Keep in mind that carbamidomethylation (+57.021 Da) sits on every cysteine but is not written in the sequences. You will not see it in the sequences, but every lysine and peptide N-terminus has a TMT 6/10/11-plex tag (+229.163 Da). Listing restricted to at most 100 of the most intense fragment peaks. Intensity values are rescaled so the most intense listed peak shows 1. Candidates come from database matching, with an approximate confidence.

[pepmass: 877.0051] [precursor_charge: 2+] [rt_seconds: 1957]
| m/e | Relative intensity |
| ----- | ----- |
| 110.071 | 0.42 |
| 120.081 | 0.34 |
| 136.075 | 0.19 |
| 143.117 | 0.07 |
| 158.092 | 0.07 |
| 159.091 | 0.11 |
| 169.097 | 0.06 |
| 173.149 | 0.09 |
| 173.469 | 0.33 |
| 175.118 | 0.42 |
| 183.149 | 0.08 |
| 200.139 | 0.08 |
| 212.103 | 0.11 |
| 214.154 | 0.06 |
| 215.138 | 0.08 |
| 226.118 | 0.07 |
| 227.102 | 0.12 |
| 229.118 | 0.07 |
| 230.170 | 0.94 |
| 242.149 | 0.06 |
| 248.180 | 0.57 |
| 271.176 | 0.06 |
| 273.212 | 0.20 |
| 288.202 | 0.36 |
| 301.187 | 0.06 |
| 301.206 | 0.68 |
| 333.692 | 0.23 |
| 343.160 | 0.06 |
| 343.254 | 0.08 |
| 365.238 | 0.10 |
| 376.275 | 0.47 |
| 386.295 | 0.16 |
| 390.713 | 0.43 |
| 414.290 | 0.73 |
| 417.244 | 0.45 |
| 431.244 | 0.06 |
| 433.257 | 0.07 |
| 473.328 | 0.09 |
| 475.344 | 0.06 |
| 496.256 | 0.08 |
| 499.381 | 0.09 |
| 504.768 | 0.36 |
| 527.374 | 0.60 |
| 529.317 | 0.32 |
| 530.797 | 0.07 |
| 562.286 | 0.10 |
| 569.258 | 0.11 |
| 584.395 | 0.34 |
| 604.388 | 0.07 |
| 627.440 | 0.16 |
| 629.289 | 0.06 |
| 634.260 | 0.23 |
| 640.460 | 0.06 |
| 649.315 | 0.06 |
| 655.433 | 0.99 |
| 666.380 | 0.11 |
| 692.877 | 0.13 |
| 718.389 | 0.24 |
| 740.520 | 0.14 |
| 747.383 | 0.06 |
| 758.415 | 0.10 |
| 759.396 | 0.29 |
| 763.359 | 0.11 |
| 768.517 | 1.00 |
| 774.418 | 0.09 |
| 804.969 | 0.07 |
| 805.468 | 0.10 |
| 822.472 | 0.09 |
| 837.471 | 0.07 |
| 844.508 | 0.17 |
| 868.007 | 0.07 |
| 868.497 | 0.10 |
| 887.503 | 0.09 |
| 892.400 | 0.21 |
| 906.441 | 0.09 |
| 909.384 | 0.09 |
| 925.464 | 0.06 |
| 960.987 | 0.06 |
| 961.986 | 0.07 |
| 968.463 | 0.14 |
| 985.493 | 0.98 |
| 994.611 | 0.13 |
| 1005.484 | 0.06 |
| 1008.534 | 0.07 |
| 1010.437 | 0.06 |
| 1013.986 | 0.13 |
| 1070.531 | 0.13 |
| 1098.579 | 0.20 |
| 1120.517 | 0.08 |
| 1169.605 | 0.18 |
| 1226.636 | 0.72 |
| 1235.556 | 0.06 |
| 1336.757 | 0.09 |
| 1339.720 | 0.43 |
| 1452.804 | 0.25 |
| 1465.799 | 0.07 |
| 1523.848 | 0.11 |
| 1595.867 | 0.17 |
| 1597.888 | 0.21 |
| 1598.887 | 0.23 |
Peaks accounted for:
ion	m/z
y(1)-NH3	158.092
y(1)	175.118
PE internal	227.102
cleaved tag	230.170
LGA internal	242.149
y(2)-NH3	271.176
a(1)	273.212
y(2)	288.202
b(1)	301.206
LND internal	343.160
a(2)	386.295
b(2)	414.290
y(3)	417.244
a(3)	499.381
b(3)	527.374
PELND internal	569.258
b(4)	584.395
a(5)	627.440
y(5)-NH3	629.289
b(5)	655.433
y(13)-NH3^2	718.389
a(6)	740.520
y(6)	759.396
b(6)	768.517
p-NH3^2	868.497
y(8)-NH3	968.463
y(8)	985.493
b(8)	994.611
y(9)	1098.579
y(10)	1169.605
y(11)	1226.636
b(11)	1336.757
y(12)	1339.720
y(13)	1452.804
b(12)	1465.799
Match: ALLGAIPELNDELR, near certain, 99%
Modifications: only the fixed ones; Share of listed intensity explained: 57%; Backbone bonds with an ion: 10 of 13; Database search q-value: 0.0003; Order not shown by the fragments: P7-E8, L9-D11

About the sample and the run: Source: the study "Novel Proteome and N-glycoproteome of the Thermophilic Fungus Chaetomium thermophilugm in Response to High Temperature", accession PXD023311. The sample material stems from Thermochaetoides thermophila. Sample conditions: strain: CGMCC 3.17990; material: mycelium; medium: CCM medium; time: 3 days growth; temperature: 30, 50 and 55 °C mixed in one TMT set; fraction: 1. The peptides result from digestion with trypsin. The spectra come from Q Exactive Plus, and fragmentation was by HCD.